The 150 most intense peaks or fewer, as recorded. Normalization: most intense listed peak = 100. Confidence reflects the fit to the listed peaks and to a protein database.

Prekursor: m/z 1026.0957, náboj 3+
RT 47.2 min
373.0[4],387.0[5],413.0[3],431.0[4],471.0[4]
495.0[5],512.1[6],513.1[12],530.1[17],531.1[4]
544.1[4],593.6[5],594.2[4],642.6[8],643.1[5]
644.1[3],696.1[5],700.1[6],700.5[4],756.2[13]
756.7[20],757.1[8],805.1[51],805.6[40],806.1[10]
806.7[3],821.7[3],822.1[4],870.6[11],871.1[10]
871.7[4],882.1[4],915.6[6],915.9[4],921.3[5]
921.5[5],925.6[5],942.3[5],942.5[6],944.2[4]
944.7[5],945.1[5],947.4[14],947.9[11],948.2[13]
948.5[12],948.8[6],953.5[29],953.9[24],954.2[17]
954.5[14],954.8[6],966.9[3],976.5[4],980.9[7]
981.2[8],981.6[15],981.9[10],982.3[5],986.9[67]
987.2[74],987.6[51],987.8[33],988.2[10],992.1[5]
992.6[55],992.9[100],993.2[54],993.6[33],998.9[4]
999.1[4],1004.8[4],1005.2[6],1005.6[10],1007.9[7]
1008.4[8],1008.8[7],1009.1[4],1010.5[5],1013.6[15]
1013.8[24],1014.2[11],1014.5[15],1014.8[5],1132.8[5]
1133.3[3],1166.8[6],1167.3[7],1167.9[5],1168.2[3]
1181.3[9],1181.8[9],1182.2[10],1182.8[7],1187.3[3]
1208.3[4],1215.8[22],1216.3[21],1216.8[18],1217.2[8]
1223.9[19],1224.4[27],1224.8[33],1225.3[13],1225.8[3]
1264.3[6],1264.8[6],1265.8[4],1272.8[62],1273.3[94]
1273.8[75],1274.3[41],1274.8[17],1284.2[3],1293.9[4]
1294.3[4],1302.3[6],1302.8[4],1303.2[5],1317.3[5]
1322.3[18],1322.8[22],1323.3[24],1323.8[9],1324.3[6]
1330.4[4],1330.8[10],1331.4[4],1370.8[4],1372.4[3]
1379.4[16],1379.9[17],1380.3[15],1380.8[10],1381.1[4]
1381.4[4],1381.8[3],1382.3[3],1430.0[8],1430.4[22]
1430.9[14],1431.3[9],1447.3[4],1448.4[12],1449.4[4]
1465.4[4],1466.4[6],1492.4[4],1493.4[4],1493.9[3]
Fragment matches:
* 805.1 = y13^2+
* 1273.8 = y21^2+
* 992.6 = y25^3+
* 530.1 = b5
* 1181.8 = b21^2+
* 871.1 = y14^2+ or y6
* 993.2 = p-98^3+
* 531.1 = b5 iso1
Hits:
  TNTNVNCPIECFMPLDVQADREDS(ph)RE, probability 65%
Precursor neutral mass: 3075.265 Da

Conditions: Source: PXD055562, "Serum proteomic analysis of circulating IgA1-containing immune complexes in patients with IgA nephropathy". Organism of origin: Homo sapiens. Enzyme used for proteolysis: trypsin. The mass spectrometer used was LTQ Orbitrap Velos, with CID as the fragmentation method. Fragment tolerance: 0.5 m/z.